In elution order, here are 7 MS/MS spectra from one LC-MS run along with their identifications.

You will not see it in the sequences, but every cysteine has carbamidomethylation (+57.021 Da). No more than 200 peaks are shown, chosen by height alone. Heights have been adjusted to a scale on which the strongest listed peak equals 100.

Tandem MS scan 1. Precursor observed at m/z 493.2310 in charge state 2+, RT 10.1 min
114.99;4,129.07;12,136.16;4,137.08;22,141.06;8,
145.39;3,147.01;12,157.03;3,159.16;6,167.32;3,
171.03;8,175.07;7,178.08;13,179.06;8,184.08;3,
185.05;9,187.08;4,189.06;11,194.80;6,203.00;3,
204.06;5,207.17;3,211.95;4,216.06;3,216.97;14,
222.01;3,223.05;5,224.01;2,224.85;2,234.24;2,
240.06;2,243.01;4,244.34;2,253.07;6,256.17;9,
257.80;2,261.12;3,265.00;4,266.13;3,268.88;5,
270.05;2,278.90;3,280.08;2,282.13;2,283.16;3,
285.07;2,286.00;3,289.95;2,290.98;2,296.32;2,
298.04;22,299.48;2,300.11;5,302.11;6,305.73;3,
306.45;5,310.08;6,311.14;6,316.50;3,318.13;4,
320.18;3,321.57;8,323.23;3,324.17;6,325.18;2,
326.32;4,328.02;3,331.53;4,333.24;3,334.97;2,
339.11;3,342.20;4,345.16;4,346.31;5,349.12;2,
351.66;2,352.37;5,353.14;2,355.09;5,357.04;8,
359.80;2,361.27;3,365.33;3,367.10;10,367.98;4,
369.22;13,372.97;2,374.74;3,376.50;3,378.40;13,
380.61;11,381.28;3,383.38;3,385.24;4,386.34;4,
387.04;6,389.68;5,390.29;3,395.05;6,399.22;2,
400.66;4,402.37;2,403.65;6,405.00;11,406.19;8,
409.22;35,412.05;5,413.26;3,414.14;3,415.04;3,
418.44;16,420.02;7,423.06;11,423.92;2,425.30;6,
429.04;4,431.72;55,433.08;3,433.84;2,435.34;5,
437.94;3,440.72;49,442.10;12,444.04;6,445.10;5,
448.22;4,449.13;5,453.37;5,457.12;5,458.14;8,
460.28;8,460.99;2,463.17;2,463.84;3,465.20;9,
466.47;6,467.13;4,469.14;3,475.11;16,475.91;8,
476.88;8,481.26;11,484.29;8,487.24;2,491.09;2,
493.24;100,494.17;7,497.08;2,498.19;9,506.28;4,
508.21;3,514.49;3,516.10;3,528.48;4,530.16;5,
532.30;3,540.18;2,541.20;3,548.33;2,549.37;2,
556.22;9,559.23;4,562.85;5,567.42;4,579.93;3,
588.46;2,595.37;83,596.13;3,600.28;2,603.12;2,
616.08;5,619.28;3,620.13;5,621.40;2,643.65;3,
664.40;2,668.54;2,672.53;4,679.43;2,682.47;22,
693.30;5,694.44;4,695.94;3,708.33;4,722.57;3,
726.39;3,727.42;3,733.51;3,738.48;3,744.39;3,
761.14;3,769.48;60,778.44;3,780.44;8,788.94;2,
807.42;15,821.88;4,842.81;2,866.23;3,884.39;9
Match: TDSSPNQAR(+10.01)
Reliability: secure, 99%
Annotated peaks: 185.05 = y_1 | 189.06 = a_2 | 216.97 = b_2 | 256.17 = y_2 | 481.26 = y_4-NH3 | 484.29 = precursor-H2O++ | 498.19 = y_4 | 595.37 = y_5 | 682.47 = y_6 | 769.48 = y_7 | 884.39 = y_8

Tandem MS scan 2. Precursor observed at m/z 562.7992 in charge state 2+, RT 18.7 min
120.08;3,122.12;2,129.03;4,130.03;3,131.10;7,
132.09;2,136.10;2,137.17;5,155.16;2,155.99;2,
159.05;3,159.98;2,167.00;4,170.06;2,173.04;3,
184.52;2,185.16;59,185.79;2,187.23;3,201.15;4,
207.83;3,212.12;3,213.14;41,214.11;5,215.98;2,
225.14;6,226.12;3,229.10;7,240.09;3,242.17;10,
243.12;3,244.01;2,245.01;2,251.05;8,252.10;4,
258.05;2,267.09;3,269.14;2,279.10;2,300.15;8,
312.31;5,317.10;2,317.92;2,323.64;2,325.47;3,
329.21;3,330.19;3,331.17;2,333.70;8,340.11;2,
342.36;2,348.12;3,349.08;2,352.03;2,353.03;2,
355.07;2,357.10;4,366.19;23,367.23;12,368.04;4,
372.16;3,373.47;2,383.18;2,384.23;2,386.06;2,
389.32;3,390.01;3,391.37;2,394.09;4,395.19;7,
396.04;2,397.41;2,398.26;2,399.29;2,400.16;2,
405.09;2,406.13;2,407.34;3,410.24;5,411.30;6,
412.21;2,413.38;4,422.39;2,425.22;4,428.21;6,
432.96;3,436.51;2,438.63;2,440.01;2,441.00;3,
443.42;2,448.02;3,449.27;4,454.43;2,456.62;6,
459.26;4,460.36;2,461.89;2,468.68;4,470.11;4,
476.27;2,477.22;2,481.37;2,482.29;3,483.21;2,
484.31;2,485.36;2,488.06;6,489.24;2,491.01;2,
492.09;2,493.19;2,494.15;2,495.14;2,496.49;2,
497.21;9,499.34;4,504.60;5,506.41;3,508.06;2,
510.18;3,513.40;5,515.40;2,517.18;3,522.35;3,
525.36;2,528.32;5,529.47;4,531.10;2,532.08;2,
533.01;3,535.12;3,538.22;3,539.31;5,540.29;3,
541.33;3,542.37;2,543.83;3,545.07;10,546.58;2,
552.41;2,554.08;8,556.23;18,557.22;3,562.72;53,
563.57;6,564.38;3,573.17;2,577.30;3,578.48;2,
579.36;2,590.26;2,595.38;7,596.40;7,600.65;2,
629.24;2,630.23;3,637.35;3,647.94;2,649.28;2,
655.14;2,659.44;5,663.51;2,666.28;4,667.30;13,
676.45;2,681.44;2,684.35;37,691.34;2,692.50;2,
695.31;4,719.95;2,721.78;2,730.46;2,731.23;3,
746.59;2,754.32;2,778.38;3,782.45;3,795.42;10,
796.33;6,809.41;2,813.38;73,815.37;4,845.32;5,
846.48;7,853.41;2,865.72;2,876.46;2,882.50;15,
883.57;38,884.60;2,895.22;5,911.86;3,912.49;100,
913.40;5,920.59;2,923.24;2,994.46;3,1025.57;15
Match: VLVEQQQDR(+10.01)
Reliability: secure, 99%
Annotated peaks: 185.16 = y_1 or a_2 | 213.14 = b_2 | 300.15 = y_2 | 312.31 = b_3 | 410.24 = y_3-H2O | 428.21 = y_3 | 556.23 = y_4 | 557.22 = y_4 iso1 | 666.28 = y_5-H2O | 667.30 = y_5-NH3 | 684.35 = y_5 | 795.42 = y_6-H2O | 813.38 = y_6 | 912.49 = y_7 | 913.40 = y_7 iso1 | 1025.57 = y_8

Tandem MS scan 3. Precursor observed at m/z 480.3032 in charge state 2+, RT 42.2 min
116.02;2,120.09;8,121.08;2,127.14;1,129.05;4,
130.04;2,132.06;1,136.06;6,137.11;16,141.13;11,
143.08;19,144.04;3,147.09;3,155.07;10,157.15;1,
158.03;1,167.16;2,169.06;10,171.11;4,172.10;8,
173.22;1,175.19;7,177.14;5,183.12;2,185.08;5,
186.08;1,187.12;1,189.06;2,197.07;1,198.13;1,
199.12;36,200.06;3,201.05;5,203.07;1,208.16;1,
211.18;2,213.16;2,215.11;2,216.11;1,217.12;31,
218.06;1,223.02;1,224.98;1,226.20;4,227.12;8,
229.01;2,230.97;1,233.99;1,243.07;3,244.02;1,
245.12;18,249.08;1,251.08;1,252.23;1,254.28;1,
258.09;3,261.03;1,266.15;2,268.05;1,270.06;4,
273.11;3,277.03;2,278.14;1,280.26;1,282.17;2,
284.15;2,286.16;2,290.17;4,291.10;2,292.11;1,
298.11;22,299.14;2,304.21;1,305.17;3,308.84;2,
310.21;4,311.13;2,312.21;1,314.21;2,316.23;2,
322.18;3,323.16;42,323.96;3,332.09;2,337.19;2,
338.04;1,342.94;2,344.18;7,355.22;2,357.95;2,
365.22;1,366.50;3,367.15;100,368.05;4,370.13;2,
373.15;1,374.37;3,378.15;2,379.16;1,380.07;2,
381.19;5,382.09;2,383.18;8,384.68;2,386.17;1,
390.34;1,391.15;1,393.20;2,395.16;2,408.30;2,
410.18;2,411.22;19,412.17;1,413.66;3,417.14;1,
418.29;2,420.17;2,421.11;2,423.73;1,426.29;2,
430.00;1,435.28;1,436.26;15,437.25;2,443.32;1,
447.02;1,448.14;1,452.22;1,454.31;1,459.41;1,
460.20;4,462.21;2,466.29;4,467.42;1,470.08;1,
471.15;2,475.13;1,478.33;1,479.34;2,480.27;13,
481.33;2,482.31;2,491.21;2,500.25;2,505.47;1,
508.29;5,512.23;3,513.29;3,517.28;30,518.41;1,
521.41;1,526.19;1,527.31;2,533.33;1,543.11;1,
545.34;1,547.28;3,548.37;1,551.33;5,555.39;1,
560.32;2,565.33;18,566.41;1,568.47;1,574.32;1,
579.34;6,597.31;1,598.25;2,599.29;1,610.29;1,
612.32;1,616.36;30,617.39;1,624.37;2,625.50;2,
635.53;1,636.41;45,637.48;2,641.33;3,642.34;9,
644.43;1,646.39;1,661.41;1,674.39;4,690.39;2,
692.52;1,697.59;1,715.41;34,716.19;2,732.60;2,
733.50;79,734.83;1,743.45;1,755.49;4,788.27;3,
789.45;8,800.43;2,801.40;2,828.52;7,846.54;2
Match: LLPAELPAK(+8.01)
Reliability: secure, 99%
Annotated peaks: 137.11 = y_1-H2O | 155.07 = y_1 | 199.12 = a_2 | 226.20 = y_2 | 227.12 = b_2 | 305.17 = y_3-H2O | 323.16 = y_3 | 367.15 = y_7++ | 395.16 = b_4 | 436.26 = y_4 | 437.25 = y_4 iso1 | 547.28 = y_5-H2O | 548.37 = y_5-H2O iso1 | 565.33 = y_5 | 566.41 = y_5 iso1 | 636.41 = y_6 | 637.48 = y_6 iso1 | 733.50 = y_7 | 828.52 = y_8-H2O

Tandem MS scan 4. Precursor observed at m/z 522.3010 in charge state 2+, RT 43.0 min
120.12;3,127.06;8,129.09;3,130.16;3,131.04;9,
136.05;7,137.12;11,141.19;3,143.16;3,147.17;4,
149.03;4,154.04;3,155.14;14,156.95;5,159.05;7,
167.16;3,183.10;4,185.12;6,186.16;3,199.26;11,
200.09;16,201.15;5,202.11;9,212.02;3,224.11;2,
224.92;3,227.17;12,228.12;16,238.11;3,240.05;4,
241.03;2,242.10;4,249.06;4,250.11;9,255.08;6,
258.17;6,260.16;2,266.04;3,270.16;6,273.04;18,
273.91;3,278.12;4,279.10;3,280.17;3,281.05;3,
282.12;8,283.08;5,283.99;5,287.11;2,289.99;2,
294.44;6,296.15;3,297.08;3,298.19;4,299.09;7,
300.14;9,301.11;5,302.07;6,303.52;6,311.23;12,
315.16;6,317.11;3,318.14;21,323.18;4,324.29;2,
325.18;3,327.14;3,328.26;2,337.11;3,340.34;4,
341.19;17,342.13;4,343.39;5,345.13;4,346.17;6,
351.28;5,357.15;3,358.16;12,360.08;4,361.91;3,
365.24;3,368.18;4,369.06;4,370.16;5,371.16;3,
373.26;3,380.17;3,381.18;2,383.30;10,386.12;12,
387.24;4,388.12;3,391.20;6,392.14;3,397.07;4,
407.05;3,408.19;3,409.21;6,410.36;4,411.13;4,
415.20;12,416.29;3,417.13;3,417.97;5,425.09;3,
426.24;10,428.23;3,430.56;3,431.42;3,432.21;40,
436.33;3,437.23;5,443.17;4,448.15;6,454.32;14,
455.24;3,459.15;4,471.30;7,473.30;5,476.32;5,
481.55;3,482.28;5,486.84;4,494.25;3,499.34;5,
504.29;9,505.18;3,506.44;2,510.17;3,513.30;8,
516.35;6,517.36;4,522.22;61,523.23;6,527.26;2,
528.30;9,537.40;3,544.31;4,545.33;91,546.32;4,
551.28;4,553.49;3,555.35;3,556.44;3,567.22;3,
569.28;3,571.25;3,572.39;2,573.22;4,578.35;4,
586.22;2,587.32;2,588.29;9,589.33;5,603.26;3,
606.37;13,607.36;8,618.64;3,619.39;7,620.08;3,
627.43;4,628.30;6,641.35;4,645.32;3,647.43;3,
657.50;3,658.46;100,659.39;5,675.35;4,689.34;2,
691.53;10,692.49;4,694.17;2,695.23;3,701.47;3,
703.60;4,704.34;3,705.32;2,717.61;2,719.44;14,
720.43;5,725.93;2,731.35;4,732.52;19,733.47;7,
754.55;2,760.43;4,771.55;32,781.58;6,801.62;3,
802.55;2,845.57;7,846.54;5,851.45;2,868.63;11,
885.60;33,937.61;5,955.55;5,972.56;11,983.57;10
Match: ASNLLLNYK(+8.01)
Reliability: secure, 99%
Annotated peaks: 131.04 = a_2 | 136.05 = Imm-Y | 137.12 = y_1-H2O | 155.14 = y_1 | 159.05 = b_2 | 273.04 = b_3 | 300.14 = y_2-H2O | 318.14 = y_2 | 386.12 = b_4 | 387.24 = b_4 iso1 | 415.20 = y_3-NH3 | 416.29 = y_3-NH3 iso1 | 432.21 = y_3 | 499.34 = b_5 | 513.30 = precursor-H2O++ | 528.30 = y_4-NH3 | 545.33 = y_4 | 546.32 = y_4 iso1 | 658.46 = y_5 | 659.39 = y_5 iso1 | 771.55 = y_6 | 885.60 = y_7 | 972.56 = y_8

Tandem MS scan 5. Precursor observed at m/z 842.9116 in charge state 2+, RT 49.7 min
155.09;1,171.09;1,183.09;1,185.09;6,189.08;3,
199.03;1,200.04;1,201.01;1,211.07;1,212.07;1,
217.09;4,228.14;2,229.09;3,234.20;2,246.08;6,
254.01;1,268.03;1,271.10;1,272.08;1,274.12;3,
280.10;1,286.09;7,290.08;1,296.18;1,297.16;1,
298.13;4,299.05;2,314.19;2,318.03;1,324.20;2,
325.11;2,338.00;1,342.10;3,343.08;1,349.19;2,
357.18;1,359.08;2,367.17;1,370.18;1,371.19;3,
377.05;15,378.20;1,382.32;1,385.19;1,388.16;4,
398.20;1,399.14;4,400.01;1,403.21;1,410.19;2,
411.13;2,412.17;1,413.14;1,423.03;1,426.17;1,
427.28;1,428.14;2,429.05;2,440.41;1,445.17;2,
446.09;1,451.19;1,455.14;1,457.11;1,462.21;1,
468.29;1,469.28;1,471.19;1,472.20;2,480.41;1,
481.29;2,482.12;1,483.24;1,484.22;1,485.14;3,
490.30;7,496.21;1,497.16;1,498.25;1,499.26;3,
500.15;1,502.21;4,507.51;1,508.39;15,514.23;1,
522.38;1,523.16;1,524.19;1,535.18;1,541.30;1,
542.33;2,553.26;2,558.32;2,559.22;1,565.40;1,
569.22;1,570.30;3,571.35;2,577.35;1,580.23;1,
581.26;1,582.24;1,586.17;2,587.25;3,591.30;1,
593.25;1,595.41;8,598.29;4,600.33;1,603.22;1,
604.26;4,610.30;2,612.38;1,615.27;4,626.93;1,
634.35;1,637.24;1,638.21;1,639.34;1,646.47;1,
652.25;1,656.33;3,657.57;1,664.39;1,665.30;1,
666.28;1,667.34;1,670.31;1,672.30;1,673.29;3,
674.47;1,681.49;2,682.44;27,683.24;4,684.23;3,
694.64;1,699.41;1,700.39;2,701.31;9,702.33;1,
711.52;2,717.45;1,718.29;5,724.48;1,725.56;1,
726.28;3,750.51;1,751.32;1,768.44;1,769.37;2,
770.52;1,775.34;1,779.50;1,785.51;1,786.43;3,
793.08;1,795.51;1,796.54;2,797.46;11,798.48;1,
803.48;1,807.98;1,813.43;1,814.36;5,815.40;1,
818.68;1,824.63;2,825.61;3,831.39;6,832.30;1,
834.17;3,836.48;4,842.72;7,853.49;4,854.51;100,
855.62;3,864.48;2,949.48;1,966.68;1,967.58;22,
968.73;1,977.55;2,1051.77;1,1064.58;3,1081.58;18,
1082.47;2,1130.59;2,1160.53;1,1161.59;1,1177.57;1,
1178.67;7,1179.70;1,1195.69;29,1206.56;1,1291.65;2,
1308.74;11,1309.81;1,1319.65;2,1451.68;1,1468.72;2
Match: SECLNNIGDSSPLIR(+10.01)
Reliability: secure, 99%
Annotated peaks: 185.09 = y_1 | 189.08 = a_2 | 217.09 = b_2 | 298.13 = y_2 | 377.05 = b_3 | 378.20 = b_3 iso1 | 508.39 = y_4 | 587.25 = b_5-NH3 | 595.41 = y_5 | 598.29 = y_11++ | 604.26 = b_5 | 682.44 = y_6 | 701.31 = b_6-NH3 | 702.33 = b_6-NH3 iso1 | 718.29 = b_6 | 797.46 = y_7 | 798.48 = y_7 iso1 | 814.36 = b_7-NH3 | 815.40 = b_7-NH3 iso1 | 831.39 = b_7 | 832.30 = b_7 iso1 | 836.48 = y_8-H2O | 854.51 = y_8 | 855.62 = y_8 iso1 | 967.58 = y_9 | 968.73 = y_9 iso1 | 1064.58 = y_10-NH3 | 1081.58 = y_10 | 1082.47 = y_10 iso1 | 1178.67 = y_11-NH3 | 1179.70 = y_11-NH3 iso1 | 1195.69 = y_11 | 1308.74 = y_12 | 1309.81 = y_12 iso1 | 1468.72 = y_13

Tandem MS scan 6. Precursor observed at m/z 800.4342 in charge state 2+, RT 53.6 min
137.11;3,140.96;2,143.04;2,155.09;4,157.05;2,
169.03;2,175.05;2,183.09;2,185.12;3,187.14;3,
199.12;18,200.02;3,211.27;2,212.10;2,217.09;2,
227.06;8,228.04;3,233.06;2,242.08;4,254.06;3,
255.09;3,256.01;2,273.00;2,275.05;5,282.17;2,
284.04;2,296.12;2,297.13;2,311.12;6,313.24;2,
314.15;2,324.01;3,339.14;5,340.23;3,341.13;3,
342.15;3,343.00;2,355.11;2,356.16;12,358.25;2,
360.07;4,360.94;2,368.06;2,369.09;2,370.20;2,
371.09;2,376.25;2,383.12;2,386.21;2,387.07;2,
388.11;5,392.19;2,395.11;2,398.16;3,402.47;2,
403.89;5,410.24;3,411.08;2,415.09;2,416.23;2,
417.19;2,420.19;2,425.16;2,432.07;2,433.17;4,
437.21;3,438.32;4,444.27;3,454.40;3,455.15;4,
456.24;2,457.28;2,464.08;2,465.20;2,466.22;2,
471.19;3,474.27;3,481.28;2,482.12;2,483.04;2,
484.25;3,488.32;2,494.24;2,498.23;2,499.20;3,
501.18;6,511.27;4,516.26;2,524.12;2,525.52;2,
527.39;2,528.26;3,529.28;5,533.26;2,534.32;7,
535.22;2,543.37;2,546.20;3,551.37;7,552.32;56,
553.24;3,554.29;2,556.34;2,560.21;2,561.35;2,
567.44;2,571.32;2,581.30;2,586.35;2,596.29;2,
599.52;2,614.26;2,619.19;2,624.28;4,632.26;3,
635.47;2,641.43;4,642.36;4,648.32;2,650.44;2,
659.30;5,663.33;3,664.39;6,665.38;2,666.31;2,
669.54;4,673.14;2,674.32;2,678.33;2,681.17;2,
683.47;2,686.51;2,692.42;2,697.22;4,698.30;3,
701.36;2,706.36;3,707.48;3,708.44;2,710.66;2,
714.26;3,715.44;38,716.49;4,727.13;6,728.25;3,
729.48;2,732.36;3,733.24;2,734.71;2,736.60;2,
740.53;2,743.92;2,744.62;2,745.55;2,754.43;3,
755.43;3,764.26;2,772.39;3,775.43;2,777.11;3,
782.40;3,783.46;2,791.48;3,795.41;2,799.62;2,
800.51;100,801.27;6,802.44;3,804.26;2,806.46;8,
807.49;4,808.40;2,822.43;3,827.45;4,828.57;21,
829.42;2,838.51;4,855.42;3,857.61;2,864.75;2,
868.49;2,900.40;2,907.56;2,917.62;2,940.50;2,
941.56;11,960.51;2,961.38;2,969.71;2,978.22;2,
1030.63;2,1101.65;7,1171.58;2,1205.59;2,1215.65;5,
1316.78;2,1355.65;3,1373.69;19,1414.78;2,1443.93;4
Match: LIGTNCIIYPVNSK(+8.01)
Reliability: secure, 99%
Annotated peaks: 155.09 = y_1 | 199.12 = a_2 | 227.06 = b_2 | 242.08 = y_2 | 339.14 = y_3-NH3 | 356.16 = y_3 | 481.28 = b_5-H2O | 499.20 = b_5 | 534.32 = y_5-H2O | 551.37 = y_9++ | 552.32 = y_5 | 553.24 = y_5 iso1 | 642.36 = b_6-NH3 | 659.30 = b_6 | 715.44 = y_6 | 716.49 = y_6 iso1 | 754.43 = b_7-H2O | 772.39 = b_7 | 828.57 = y_7 | 829.42 = y_7 iso1 | 868.49 = b_8-NH3 | 941.56 = y_8 | 1101.65 = y_9 | 1215.65 = y_10 | 1316.78 = y_11 | 1355.65 = y_12-H2O | 1373.69 = y_12

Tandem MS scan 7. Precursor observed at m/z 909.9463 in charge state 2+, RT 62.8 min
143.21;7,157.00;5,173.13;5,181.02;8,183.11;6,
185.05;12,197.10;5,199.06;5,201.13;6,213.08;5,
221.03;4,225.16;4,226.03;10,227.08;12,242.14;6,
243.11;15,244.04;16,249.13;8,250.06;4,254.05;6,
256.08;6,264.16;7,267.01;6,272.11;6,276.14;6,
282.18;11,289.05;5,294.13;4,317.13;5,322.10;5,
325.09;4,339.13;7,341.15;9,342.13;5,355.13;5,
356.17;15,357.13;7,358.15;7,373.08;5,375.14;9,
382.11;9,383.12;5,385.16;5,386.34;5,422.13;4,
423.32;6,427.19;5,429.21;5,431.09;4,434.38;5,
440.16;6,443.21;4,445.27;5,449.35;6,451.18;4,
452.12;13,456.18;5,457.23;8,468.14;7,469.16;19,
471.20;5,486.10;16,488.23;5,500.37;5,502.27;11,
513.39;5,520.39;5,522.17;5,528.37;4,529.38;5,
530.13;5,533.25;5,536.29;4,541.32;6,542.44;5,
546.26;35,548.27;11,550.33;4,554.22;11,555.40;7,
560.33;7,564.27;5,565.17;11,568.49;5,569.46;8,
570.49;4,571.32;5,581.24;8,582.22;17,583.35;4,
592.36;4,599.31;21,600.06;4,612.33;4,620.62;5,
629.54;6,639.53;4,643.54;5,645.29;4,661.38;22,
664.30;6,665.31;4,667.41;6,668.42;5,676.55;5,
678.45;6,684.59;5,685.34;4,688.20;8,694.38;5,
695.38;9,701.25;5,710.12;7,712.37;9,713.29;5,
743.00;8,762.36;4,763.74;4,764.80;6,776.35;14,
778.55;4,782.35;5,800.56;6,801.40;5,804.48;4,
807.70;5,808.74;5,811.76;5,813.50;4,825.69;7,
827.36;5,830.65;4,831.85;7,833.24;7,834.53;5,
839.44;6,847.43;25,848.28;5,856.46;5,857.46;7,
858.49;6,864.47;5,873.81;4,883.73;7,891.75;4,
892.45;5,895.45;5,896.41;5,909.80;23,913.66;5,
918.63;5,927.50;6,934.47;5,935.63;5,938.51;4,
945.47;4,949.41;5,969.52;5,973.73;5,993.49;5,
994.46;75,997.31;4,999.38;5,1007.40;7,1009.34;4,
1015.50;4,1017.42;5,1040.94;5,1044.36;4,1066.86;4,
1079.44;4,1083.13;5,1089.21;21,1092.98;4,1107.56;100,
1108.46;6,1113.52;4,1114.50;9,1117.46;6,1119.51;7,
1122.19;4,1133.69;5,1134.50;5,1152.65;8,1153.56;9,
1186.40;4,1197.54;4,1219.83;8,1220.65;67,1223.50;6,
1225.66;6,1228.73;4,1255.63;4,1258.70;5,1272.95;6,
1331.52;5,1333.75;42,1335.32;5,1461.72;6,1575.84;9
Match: NENQLIIFADDTYPR(+10.01)
Reliability: secure, 99%
Annotated peaks: 185.05 = y_1 | 226.03 = b_2-H2O | 227.08 = b_2-NH3 | 244.04 = b_2 | 264.16 = y_2-H2O | 282.18 = y_2 | 341.15 = b_3-NH3 | 358.15 = b_3 | 427.19 = y_3-H2O | 445.27 = y_3 | 468.14 = b_4-H2O | 469.16 = b_4-NH3 | 486.10 = b_4 | 546.26 = y_4 | 554.22 = y_9++ | 571.32 = a_5 | 581.24 = b_5-H2O | 582.22 = b_5-NH3 | 583.35 = b_5-NH3 iso1 | 599.31 = b_5 | 661.38 = y_5 | 694.38 = b_6-H2O | 695.38 = b_6-NH3 | 712.37 = b_6 | 713.29 = b_6 iso1 | 776.35 = y_6 | 847.43 = y_7 | 848.28 = y_7 iso1 | 994.46 = y_8 | 1107.56 = y_9 | 1108.46 = y_9 iso1 | 1220.65 = y_10 | 1255.63 = b_11-H2O | 1333.75 = y_11 | 1461.72 = y_12 | 1575.84 = y_13

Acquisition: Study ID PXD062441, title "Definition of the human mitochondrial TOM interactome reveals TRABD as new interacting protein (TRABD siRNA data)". The sample under study is from Homo sapiens. The sample: strain: HEK293 Flp-In T-REx; material: whole cell lysate; medium: SILAC DMEM high glucose with 10% dialyzed FBS; time: 72 h after siRNA transfection; silac mix: TRABD siRNA versus non-targeting siRNA. Proteolysis was carried out with trypsin. Setup: Orbitrap Ascend, HCD. Fragment m/z values are accurate only to about 0.5.